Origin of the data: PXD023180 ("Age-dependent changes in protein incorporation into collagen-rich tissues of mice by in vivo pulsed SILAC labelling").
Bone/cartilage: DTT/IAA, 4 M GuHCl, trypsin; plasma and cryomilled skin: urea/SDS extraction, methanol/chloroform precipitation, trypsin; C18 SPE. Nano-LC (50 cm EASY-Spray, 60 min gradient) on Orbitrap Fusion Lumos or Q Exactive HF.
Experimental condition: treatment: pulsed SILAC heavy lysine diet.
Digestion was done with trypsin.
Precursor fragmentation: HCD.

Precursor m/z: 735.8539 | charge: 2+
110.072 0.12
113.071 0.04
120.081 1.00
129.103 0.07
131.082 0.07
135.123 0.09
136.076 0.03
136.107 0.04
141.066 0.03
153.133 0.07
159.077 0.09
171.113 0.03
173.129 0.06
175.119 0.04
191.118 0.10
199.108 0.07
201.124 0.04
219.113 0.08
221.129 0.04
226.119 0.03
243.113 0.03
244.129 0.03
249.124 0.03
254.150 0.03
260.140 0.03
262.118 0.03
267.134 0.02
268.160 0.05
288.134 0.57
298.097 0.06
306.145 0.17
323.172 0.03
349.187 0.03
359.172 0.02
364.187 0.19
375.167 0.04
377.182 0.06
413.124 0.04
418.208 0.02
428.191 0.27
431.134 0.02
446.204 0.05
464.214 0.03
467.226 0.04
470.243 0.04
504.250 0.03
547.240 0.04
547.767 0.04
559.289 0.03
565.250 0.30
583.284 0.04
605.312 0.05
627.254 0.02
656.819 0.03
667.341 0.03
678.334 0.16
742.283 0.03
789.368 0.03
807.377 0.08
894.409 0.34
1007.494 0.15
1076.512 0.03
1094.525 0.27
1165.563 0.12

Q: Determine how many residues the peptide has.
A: The peptide is 13 residues long.

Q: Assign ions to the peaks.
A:
mz,ion
153.133,y1 +K(+6)
268.160,y2 +D
428.191,y3 +C(cam)
565.250,y4 +H
678.334,y5 +L
807.377,y6 +E
894.409,y7 +S
1007.494,y8 +L
504.250,y8^2
1094.525,y9 +S
547.767,y9^2
1165.563,y10 +A
583.284,y10^2
656.819,y11^2 +F
159.077,b2 +GT
306.145,b3 +F
377.182,b4 +A
464.214,b5 +S
135.123,y1-18
136.107,y1-17
547.240,y4-18
789.368,y6-18
1076.512,y9-18
141.066,b2-18
288.134,b3-18
359.172,b4-18
446.204,b5-18
559.289,b6-18
131.082,a2
349.187,a4
173.129,internal SL-28
191.118,internal FA-28
201.124,internal SL
219.113,internal FA
221.129,internal TF-28
249.124,internal TF
298.097,internal HC(cam)
413.124,internal HC(cam)D
467.226,internal SELH
110.072,imm(H)
120.081,imm(F)

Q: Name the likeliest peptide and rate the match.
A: GTFASLSELHC(cam)DK(+6)
Chance of being right: 0.99

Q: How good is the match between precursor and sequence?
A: Error +1.1 ppm vs. calculated m/z 735.8531.